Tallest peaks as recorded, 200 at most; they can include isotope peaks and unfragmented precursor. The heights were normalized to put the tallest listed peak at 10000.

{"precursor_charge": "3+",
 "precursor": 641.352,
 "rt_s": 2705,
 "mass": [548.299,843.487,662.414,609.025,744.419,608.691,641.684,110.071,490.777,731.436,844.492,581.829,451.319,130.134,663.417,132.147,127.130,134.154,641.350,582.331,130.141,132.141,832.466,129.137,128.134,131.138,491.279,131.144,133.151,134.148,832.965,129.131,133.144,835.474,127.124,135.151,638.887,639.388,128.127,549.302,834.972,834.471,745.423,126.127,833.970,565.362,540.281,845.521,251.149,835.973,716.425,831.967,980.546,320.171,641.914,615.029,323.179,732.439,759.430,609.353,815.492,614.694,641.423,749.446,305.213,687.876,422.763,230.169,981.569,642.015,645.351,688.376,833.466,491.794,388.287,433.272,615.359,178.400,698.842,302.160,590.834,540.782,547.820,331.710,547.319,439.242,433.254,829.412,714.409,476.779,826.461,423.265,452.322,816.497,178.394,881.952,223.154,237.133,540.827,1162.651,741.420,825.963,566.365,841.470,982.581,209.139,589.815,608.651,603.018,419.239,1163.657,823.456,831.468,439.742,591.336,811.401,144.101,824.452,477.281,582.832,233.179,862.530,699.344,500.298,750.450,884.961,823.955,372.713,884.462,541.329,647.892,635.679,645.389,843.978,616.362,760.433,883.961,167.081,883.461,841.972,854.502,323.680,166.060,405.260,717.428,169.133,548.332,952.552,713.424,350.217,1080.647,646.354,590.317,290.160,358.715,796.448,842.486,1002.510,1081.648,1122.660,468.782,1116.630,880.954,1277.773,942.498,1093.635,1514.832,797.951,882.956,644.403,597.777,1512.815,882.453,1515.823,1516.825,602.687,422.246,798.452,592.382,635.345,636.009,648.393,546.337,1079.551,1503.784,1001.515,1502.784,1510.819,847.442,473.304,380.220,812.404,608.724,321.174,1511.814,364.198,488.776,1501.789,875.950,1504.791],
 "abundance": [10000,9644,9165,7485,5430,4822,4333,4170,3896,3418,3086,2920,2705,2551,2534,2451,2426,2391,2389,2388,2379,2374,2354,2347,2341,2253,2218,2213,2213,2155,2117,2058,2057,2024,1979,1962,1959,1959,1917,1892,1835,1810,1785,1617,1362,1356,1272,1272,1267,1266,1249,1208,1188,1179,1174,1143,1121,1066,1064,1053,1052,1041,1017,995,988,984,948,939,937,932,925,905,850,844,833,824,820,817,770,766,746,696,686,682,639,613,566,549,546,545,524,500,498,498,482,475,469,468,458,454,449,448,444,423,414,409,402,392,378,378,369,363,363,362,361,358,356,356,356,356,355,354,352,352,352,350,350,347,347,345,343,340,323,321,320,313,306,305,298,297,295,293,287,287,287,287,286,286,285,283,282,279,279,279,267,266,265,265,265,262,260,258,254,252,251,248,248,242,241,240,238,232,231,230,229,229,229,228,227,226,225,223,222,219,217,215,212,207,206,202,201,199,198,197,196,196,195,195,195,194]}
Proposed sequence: [TMTpro]-QDPVVHLS[Phospho]PNK[TMTpro]
Confidence: very strong, 99%
Calculated monoisotopic mass: 1921.0320 Da
Cleavages seen: 10 of 10
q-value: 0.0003
Source protein: Signal-induced proliferation-associated 1-like protein 1 (SIPA1L1, O43166)
Measured neutral mass: 1921.034 Da
Residues the ladder does not order: none
Matched peaks: 110.07 imm H | 126.13 reporter | 127.12 reporter | 127.13 reporter | 128.13 reporter | 128.13 reporter | 129.13 reporter | 129.14 reporter | 130.13 reporter | 130.14 reporter | 131.14 reporter | 131.14 reporter | 132.14 reporter | 132.15 reporter | 133.14 reporter | 133.15 reporter | 134.15 reporter | 134.15 reporter | 135.15 reporter | 209.14 internal VH-CO | 223.15 internal HL-CO | 237.13 internal VH | 251.15 internal HL | 305.21 tag ion | 331.71 y3++ | 350.22 internal VHL | 422.76 y5-H3PO4++ | 423.27 y5-H3PO4++ 13C | 433.25 internal PVVH | 433.27 b1 | 451.32 y1 | 452.32 y1 13C | 490.78 b6++ | 491.28 b6++ 13C | 540.28 y6++ | 540.78 y6++ 13C | 540.83 y7-H3PO4++ | 541.33 y7-H3PO4++ 13C | 546.34 internal PVVHL | 547.32 b7++ | 547.82 b7++ 13C | 548.30 b2 | 548.33 y2-NH3 | 549.30 b2 13C | 565.36 y2 | 566.37 y2 13C | 581.83 b8-H3PO4++ | 582.33 b8-H3PO4++ 13C | 582.83 b8-H3PO4++ 13C2 | 589.82 y7++ | 590.32 y7++ 13C | 608.69 precursor-H3PO4+++ | 609.03 precursor-H3PO4+++ 13C | 635.35 precursor-H2O+++ | 635.68 precursor-NH3+++ | 636.01 precursor-NH3+++ 13C | 638.89 y9-H3PO4++ | 639.39 y9-H3PO4++ 13C | 641.35 precursor+++ | 641.68 precursor+++ 13C | 642.02 precursor+++ 13C2 | 644.40 y3-H2O | 645.35 b3 | 645.39 y3-NH3 | 646.35 b3 13C | 662.41 y3 | 663.42 y3 13C | 687.88 y9++ | 688.38 y9++ 13C | 716.43 a4 | 717.43 a4 13C | 731.44 y4-H3PO4 | 732.44 y4-H3PO4 13C | 744.42 b4 | 745.42 b4 13C | 811.40 y4-H2O | 812.40 y4-H2O 13C | 815.49 a5 | 816.50 a5 13C | 826.46 b5-NH3 | 829.41 y4 | 843.49 b5 | 844.49 b5 13C | 942.50 y5 | 952.55 a6 | 980.55 b6 | 981.57 y6-H3PO4 | 982.58 y6-H3PO4 13C | 1079.55 y6 | 1080.65 y7-H3PO4 | 1081.65 y7-H3PO4 13C | 1093.64 b7 | 1162.65 b8-H3PO4 | 1163.66 b8-H3PO4 13C

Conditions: Organism(s): Homo sapiens. The sample: extract: phosphopeptide enrichment (Fe-NTA). Protease: trypsin. The instrument was Orbitrap Fusion Lumos, and the fragmentation method was HCD.